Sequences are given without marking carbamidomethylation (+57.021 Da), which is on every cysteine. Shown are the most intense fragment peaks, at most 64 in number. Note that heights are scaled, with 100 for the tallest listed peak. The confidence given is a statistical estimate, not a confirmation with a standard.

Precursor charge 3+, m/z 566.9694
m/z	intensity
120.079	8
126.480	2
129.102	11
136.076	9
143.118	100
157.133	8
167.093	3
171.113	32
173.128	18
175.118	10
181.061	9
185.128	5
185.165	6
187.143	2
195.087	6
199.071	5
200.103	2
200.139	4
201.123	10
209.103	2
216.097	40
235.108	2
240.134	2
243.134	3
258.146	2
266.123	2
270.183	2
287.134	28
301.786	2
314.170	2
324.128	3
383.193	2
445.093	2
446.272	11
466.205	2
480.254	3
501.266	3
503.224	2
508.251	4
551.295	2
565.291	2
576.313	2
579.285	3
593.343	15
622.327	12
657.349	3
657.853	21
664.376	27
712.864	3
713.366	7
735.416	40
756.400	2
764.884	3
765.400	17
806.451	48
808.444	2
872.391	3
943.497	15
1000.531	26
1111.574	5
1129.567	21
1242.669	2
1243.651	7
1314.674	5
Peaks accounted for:
y1 +R 175.118
y4 +GTL 446.272
y5 +F 593.343
y6 +A 664.376
y7 +A 735.416
y8 +A 806.451
y9 +H 943.497
y10 +G 1000.531
y11 +E 1129.567
y11++ 565.291
y12 +I 1242.669
y13++ +A 657.349
y15++ +SQ 764.884
b2 +GI 171.113
b3 +S 258.146
b8 756.400
y5-NH3 576.313
y11-H2O 1111.574
y14-NH3++ 712.864
b3-H2O 240.134
a2 143.118
internal AI-CO 157.133
internal GH-CO 167.093
internal IS-CO 173.128
internal AI 185.128
internal GH 195.087
internal QA 200.103
internal IS 201.123
internal HA 209.103
internal SQ 216.097
internal IE 243.134
internal GHA 266.123
internal SQA 287.134
internal AIE 314.170
internal EGH 324.128
F immonium 120.079
Putative peptide: GISQAIEGHAAAFGTLR, 99%
Modifications: none
Elemental formula: C74H119N23O23
Error: +0.9 ppm
Cleavages seen: 13 of 16
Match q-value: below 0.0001
Protein match: Clathrin heavy chain (SMACR_05963, A0A8S8ZQY1)
Species: Sordaria macrospora
Precursor neutral mass: 1697.886 Da
Residues the ladder does not order: G1-I2, G14-L16

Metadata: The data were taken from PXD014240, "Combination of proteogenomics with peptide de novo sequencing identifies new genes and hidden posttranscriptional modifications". Organism of origin: Sordaria macrospora. Experimental condition: strain: R19027 (wild type); genotype: wild type; genome: PRJNA391581; material: mycelium; time: 7 days; medium: BMM liquid medium; method: trypsin digestion, pH 8. Proteins were subjected to digestion with trypsin.